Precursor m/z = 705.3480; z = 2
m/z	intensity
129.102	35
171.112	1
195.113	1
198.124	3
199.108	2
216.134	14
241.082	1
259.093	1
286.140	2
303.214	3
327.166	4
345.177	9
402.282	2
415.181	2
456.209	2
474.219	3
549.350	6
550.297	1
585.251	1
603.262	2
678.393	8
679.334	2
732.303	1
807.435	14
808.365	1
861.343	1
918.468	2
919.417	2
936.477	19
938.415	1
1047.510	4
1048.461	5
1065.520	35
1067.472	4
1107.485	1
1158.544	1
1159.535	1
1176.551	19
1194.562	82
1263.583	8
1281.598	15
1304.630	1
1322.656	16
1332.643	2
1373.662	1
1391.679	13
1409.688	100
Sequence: SKEEEEEFVRK
Est. probability: 99%
Modifications: none
Elemental formula: C60H96N16O23
Precursor error: -1.4 ppm
Precursor neutral mass: 1408.681 Da
Order not shown by the fragments: none
Peaks accounted for: y1-H2O = 129.102, b2-H2O = 198.124, b2-NH3 = 199.108, b2 = 216.134, internal-EE-H2O = 241.082, internal-EE = 259.093, y2 = 303.214, b3-H2O = 327.166, b3 = 345.177, y3 = 402.282, b4-H2O = 456.209, b4 = 474.219, y4 = 549.350, b5-H2O = 585.251, b5 = 603.262, y5 = 678.393, b6 = 732.303, y6 = 807.435, b7 = 861.343, y7-H2O = 918.468, y7 = 936.477, y8-H2O = 1047.510, y8 = 1065.520, b9 = 1107.485, y9-H2O = 1176.551, y9 = 1194.562, b10 = 1263.583, y10 = 1322.656, prec = 1409.688

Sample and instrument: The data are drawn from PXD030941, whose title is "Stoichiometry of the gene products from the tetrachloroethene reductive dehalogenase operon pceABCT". Protease used: trypsin. Mass spectrometer used: Orbitrap Exploris 480.